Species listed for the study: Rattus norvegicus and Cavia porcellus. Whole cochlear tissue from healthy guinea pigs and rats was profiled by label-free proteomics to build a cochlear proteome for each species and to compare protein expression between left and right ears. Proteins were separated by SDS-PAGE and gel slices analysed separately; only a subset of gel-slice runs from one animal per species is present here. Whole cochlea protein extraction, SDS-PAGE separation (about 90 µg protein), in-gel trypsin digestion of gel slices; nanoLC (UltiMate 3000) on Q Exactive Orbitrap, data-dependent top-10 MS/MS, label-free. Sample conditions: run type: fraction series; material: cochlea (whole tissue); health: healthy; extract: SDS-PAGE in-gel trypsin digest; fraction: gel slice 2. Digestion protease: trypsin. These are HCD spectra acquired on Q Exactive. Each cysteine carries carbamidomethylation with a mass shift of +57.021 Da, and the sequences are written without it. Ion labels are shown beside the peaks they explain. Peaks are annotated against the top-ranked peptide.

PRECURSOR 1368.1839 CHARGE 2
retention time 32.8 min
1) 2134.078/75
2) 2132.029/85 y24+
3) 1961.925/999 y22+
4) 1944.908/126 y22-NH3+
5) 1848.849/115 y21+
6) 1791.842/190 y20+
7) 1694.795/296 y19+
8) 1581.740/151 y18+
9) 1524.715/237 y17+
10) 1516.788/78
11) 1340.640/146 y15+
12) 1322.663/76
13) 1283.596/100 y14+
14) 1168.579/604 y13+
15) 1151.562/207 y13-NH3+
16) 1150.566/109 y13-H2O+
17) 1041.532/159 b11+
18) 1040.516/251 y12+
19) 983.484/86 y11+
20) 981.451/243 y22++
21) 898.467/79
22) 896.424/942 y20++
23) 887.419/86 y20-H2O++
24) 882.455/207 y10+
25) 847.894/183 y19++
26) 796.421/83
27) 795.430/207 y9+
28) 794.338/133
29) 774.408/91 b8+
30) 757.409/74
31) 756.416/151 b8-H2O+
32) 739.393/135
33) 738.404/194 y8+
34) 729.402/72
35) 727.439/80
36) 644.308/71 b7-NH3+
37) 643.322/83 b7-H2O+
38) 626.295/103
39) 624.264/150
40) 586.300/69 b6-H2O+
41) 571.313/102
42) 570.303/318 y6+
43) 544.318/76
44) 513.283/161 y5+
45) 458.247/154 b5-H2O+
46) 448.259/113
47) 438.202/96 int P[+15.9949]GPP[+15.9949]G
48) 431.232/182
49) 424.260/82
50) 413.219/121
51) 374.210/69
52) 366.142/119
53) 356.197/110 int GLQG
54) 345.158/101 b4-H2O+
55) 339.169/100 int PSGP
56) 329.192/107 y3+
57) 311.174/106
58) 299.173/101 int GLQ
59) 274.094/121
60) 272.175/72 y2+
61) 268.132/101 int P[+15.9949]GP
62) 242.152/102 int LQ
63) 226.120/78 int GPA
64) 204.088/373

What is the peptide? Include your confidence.
1. GFTGLQGLP[+15.9949]GPP[+15.9949]GPSGDQGTSGPAGPSGPR (probable)

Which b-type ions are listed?
b8 and b11.

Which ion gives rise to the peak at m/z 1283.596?
m/z 1283.596 is due to y14+, that is, the last 14 residues (DQGTSGPAGPSGPR), charge 1+.

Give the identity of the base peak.
Ion y22+ is the peak at m/z 1961.925: the last 22 residues (PGPPGPSGDQGTSGPAGPSGPR), charge 1+.

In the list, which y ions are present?
y2, y3, y5, y6, y8, y9, y10, y11, y12, y13, y14, y15, y17, y18, y19, y20, y21, y22 and y24.